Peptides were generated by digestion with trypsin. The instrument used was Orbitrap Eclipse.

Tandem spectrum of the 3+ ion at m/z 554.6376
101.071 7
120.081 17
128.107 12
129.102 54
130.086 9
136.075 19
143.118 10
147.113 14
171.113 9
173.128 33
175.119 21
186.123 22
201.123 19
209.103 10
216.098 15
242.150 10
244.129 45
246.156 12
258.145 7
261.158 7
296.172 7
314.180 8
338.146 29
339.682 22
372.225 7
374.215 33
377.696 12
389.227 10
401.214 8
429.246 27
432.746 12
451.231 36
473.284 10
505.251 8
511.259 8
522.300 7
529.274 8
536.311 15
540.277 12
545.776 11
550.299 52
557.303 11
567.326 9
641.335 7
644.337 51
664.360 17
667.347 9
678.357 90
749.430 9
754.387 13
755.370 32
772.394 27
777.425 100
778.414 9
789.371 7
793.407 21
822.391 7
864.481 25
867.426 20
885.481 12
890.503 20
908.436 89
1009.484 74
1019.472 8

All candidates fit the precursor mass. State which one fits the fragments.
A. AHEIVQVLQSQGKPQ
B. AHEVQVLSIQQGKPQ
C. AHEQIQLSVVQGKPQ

AHEIVQVLQSQGKPQ, listed as A. In terms of matched b and y ions, the counts are 15 for A, 8 for B and 6 for C.

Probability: 99%
Labelled peaks: b7 = 777.425; b6 = 678.357; b5 = 550.299; y6 = 644.337; y2 = 244.129; b4 = 451.231; y7-NH3 = 755.370; b3 = 338.146; y7 = 772.394; y4 = 429.246; b6(2+) = 339.682; internal-GK = 186.123; b8 = 890.503; internal-QS = 216.098; y7-H2O = 754.387; y7-H2O(2+) = 377.696; y5-NH3 = 540.277; y8 = 885.481; y5 = 557.303; internal-LQ = 242.150; b2 = 209.103; a7 = 749.430; internal-QGK = 314.180; internal-SQGK = 401.214; Q immonium = 101.071; y3 = 372.225; a5 = 522.300
Apparently also in the isolation window: VTDEQFLEK (2+, m/z 554.78): y1 = 147.113; b2 = 201.123; y4 = 536.311; y6 = 793.407; y7 = 908.436; y8 = 1009.484